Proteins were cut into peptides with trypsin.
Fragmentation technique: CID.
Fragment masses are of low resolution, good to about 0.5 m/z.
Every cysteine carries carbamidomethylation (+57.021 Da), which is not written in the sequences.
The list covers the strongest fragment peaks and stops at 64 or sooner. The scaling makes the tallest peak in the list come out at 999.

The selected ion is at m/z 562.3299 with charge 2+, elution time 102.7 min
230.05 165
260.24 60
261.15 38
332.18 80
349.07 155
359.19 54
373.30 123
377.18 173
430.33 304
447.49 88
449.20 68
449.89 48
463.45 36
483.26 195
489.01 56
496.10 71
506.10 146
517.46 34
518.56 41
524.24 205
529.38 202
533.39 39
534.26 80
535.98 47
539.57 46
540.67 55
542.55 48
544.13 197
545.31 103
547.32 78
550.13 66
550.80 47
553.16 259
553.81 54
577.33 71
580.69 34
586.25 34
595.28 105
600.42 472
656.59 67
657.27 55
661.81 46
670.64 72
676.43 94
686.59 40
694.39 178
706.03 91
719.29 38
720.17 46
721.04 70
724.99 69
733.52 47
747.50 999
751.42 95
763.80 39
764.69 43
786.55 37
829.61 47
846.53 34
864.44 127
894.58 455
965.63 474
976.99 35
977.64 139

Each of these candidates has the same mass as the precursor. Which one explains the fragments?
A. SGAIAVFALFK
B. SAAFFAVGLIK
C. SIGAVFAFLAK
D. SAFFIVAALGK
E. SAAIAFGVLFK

Which one? B, SAAFFAVGLIK. Matches among the b and y ions: 2 for A, 19 for B, 3 for C, 5 for D and 8 for E.

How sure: high
Interpreted peaks:
230.05: b3
260.24: y2
359.19: b4-H2O
373.30: y3
377.18: b4
430.33: y4
483.26: y9++
524.24: b5
529.38: y5
553.16: prec-H2O++
577.33: b6-H2O
595.28: b6
600.42: y6
676.43: b7-H2O
694.39: b7
747.50: y7
751.42: b8
846.53: b9-H2O
864.44: b9
894.58: y8
965.63: y9
977.64: b10